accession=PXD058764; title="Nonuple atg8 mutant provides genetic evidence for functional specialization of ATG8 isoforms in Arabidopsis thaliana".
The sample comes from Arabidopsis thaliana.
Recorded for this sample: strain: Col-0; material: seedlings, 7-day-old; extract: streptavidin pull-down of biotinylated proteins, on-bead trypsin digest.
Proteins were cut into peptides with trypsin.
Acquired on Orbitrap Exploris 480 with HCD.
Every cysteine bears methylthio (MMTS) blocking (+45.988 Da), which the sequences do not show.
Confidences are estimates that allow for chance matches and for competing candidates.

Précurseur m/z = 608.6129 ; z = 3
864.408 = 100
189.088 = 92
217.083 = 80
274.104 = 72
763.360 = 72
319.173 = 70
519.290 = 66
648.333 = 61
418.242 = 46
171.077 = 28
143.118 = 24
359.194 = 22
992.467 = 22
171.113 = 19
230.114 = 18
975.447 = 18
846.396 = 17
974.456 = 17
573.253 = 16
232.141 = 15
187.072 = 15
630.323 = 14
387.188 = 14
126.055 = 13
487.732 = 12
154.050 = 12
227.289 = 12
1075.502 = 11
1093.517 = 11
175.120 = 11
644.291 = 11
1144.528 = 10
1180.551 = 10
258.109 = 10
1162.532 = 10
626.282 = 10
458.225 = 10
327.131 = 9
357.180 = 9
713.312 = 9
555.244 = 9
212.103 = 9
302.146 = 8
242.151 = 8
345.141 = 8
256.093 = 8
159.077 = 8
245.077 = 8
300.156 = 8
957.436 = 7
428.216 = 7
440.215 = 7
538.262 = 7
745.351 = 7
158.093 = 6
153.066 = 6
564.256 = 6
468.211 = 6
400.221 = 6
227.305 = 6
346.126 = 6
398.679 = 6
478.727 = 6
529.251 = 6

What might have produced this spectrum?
{"SEGLADASTQTDETVSGR": "99%"}

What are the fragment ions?
143.118 = internal GL-28, 158.093 = y1-17, 159.077 = internal AS, 171.113 = internal GL, 175.120 = y1, 187.072 = internal EG, 189.088 = a2, 212.103 = internal TQ-18, 217.083 = b2, 230.114 = internal TQ, 232.141 = y2, 242.151 = internal GLA, 245.077 = internal DE, 256.093 = b3-18, 258.109 = internal ADA, 274.104 = b3, 300.156 = internal EGL, 302.146 = y3-17, 319.173 = y3, 327.131 = internal QTD-18, 345.141 = internal QTD, 346.126 = internal TDE, 357.180 = internal GLAD, 359.194 = a4, 387.188 = b4, 418.242 = y4, 440.215 = b5-18, 458.225 = b5, 487.732 = y9-18^2+, 519.290 = y5, 555.244 = b6-18, 573.253 = b6, 630.323 = y6-18, 644.291 = b7, 648.333 = y6, 713.312 = b8-18, 745.351 = y7-18, 763.360 = y7, 846.396 = y8-18, 864.408 = y8, 974.456 = y9-18, 975.447 = y9-17, 992.467 = y9, 1075.502 = y10-18, 1093.517 = y10, 1162.532 = y11-18, 1180.551 = y11